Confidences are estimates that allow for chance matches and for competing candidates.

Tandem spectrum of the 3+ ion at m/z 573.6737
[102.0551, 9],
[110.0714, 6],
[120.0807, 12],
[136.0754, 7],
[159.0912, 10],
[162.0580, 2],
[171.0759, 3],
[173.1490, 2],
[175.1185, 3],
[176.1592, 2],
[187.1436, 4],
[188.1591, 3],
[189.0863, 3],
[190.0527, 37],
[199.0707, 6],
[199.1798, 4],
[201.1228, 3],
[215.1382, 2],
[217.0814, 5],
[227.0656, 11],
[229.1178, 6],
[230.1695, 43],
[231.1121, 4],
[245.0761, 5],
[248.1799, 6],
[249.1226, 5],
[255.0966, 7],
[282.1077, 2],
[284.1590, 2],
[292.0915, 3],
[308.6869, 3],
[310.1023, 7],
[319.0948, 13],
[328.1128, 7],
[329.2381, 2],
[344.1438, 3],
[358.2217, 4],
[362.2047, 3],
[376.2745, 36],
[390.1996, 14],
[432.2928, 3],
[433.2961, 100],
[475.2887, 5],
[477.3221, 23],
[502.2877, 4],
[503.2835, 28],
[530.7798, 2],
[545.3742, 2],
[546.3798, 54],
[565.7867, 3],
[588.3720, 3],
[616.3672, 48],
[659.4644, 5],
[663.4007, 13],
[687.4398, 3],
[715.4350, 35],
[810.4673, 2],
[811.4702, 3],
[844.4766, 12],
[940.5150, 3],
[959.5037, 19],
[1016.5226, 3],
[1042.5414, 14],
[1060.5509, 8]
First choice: [+229.1629]-C[+57.0215]LLVEDTLIGK[+229.1629], firm
Mods: a TMT 6/10/11-plex tag on the N-terminus, carbamidomethylation on C1 and a TMT 6/10/11-plex tag on K11
Formula: C71[13C]8H137N15[15N]2O22S
Calculated mass: 1718.0054 Da
Precursor error: -3.6 ppm
Share of listed intensity explained: 69%
Bond coverage: 10 of 10
Protein: Wings apart-like protein homolog (Wapl, Q65Z40)
Residues: 133-143
Observed mass: 1717.999 Da
Peak labels: E immonium 102.0551; internal TL-CO 187.1436; internal DT-CO 189.0863; internal DT-H2O 199.0707; internal VE-CO 201.1228; internal TL 215.1382; internal DT 217.0814; internal ED-H2O 227.0656; internal VE 229.1178; intact tag 230.1695; internal ED 245.0761; internal VED 344.1438; a(1) 362.2047; y(1) 376.2745; b(1) 390.1996; y(2) 433.2961; a(2) 475.2887; b(2) 503.2835; y(3) 546.3798; a(3) 588.3720; b(3) 616.3672; y(4) 659.4644; a(4) 687.4398; b(4) 715.4350; b(5) 844.4766; b(6) 959.5037; b(7)-H2O 1042.5414; b(7) 1060.5509

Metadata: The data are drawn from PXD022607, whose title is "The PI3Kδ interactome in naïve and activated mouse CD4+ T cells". The sample material stems from Mus musculus. Conditions of this sample: material: CD4+ T cell blasts; extract: streptavidin affinity purification; mixed: p110δ-AviTag vs control pull-down, unstimulated vs TCR-stimulated. Proteins were proteolysed with trypsin. Instrument = Q Exactive Plus; fragmentation = HCD.